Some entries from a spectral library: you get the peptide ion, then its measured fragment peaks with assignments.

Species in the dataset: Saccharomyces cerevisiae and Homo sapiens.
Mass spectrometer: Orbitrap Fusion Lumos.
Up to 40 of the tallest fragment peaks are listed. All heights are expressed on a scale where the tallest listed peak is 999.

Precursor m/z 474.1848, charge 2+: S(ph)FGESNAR
97.028 / 197
112.047 / 77
112.050 / 755
120.081 / 118 Imm-F
129.102 / 225
130.086 / 77
136.062 / 541
152.045 / 92
152.057 / 940
152.913 / 67
160.075 / 101
166.072 / 230
175.119 / 76 y1
178.274 / 133
189.102 / 466
203.102 / 502
217.097 / 85 b2-H3PO4
274.119 / 940 b3-H3PO4
287.081 / 90 a2
287.910 / 78
289.353 / 75
298.223 / 73
376.884 / 83
385.625 / 78
421.614 / 88
425.195 / 267 prec-H3PO4(2+)
432.827 / 104
447.231 / 359 y4
485.253 / 83
554.306 / 107
576.275 / 999 y5
615.287 / 88 y6-H2O
633.295 / 919 y6
643.589 / 95
647.426 / 138
673.917 / 91
687.054 / 77
715.344 / 76
780.362 / 165 y7
805.875 / 76
Match confidence: 99%